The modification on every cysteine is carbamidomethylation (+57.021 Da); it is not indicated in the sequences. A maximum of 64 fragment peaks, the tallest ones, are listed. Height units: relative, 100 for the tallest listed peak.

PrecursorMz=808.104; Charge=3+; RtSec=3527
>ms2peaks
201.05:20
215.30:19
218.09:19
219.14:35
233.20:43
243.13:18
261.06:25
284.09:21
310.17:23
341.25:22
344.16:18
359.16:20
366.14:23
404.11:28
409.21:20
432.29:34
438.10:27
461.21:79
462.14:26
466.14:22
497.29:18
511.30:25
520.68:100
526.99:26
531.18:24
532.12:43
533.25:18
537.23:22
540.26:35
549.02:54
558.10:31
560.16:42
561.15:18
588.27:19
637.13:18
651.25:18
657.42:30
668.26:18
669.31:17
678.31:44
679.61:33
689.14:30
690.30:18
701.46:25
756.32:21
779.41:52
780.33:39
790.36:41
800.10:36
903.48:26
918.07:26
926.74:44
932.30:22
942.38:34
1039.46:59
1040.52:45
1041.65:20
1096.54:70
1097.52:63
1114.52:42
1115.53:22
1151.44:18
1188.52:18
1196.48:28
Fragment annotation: y2-17 at 201.05, y2 at 218.09, b3 at 404.11, y4 at 432.29, b4 at 461.21, b4 iso1 at 462.14, y5 at 531.18, b10^2 at 558.10, b5 at 560.16, b5 iso1 at 561.15, y6 at 678.31, b6 at 689.14, b6 iso1 at 690.30, y7 at 779.41, b7 at 790.36, y17^2 at 932.30, y8 at 942.38, y9 at 1039.46, y9 iso1 at 1040.52, y10 at 1096.54, b10 at 1114.52, b10 iso1 at 1115.53
Putative peptide: (pyro)-QEYGVETKPVIVGPYTFVTLAK
Match confidence: very high, 99%
Other candidates: -
Modified residues: cyclisation to pyroglutamate on the N-terminus
Calculated mass: 2421.2832 Da
Bond coverage: 14 of 21
From protein: 5-methyltetrahydropteroyltriglutamate--homocysteine methyltransferase (metE, P80877)
Position in protein: 147-168
Taxon: Bacillus subtilis

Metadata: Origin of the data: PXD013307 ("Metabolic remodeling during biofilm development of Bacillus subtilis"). In terms of species, the sample is from Bacillus subtilis subsp. subtilis NCIB 3610 = ATCC 6051 = DSM 10. Conditions of this sample: strain: NCIB 3610; material: pellicle biofilm cells; time: 32 h. Protease for the digest: trypsin. Fragmentation = HCD. Expect fragment mass errors of up to 0.5 m/z.